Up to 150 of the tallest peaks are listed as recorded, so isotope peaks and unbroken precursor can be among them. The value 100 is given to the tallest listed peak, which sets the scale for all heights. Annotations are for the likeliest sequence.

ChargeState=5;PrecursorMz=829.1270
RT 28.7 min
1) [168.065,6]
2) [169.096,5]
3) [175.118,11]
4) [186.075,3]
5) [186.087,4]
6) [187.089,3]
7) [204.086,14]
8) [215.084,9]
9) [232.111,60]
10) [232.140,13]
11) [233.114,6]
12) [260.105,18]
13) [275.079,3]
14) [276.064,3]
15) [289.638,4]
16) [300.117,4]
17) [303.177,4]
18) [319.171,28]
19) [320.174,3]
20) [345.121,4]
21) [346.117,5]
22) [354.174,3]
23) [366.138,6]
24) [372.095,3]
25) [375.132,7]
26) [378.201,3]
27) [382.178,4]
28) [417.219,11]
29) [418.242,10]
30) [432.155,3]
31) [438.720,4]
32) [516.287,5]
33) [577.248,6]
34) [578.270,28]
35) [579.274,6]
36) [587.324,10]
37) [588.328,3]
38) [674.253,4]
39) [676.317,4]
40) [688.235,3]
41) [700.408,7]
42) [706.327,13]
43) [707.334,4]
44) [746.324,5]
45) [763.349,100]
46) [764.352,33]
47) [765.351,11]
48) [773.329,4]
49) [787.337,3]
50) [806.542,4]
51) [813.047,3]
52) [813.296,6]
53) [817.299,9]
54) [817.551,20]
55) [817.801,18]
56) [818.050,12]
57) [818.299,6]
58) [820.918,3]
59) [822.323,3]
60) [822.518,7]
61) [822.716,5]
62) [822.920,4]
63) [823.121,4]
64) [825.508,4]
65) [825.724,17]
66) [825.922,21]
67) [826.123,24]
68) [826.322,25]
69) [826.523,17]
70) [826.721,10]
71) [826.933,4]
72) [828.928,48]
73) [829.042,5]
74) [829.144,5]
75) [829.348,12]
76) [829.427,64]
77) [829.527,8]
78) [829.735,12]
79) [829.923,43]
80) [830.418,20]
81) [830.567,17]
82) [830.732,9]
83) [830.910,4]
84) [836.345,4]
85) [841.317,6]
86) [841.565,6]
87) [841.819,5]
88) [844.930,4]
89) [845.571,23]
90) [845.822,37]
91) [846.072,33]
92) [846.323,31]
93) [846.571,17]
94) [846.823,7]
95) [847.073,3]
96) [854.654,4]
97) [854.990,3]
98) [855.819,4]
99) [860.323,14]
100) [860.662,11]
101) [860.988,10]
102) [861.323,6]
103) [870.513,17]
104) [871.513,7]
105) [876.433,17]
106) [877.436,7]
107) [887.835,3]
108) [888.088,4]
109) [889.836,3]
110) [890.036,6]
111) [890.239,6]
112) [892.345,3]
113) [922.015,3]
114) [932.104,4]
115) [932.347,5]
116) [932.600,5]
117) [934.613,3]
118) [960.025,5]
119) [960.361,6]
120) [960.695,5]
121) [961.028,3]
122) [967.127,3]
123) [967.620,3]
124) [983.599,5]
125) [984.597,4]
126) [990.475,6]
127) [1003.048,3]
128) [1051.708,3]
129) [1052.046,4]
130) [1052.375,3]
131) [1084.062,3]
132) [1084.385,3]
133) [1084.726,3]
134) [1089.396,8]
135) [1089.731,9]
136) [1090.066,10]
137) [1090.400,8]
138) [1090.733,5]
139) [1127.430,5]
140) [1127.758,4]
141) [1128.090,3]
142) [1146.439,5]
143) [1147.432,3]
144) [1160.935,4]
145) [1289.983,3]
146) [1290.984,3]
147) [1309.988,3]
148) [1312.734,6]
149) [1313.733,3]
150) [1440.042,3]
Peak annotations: 175.118 y1 +R, 232.140 y2 +G, 319.171 y3 +S, 418.242 y4 +V, 578.270 y5 +C(cam), 289.638 y5 2+, 706.327 y6 +Q, 763.349 y7 +G, 382.178 y7 2+, 876.433 y8 +L, 438.720 y8 2+, 990.475 y9 +N, 260.105 b2 +C(cam)V, 375.132 b3 +D, 432.155 b4 +G, 1289.983 b22 2+, 860.323 b22 3+, 960.025 b25 3+ +PSD, 1089.396 b28 3+ +C(cam)NN, 746.324 y7-NH3, 773.329 y14-H2O 2+, 232.111 a2, 825.724 prec-NH3 5+, 186.087 int GQ, 275.079 int C(cam)N, 276.064 int DC(cam), 300.117 int PSD, 345.121 int SC(cam)P, 346.117 int GQC(cam), 688.235 int PSDC(cam)NN, 233.114 a2 iso1, 320.174 y3 iso1, 579.274 y5 iso1, 707.334 y6 iso1, 764.352 y7 iso1, 765.351 y7 iso2, 825.922 prec-NH3 5+ iso1, 826.123 prec-NH3 5+ iso2, 826.322 prec-NH3 5+ iso3, 860.662 b22 3+ iso1, 877.436 y8 iso1, 960.361 b25 3+ iso1, 960.695 b25 3+ iso2, 961.028 b25 3+ iso3, 1089.731 b28 3+ iso1, 1090.066 b28 3+ iso2, 1090.400 b28 3+ iso3
Leading candidate: C(cam)VDGQC(cam)IC(cam)HEGFTGLDC(cam)GQHSC(cam)PSDC(cam)NNLGQC(cam)VSGR
Match probability: 90%
PTMs: carbamidomethylation on C1, carbamidomethylation on C6, carbamidomethylation on C8, carbamidomethylation on C17, carbamidomethylation on C22, carbamidomethylation on C26 and carbamidomethylation on C32
Neutral mass: 4140.599 Da
Order not fixed by the main ion series: C1-V2, Q5-C22, P23-D25, C26-N27

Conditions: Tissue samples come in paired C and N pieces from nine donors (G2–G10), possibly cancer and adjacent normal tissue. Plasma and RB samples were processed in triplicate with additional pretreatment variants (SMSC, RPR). Digestion protease: trypsin. For these spectra the fragmentation method was HCD.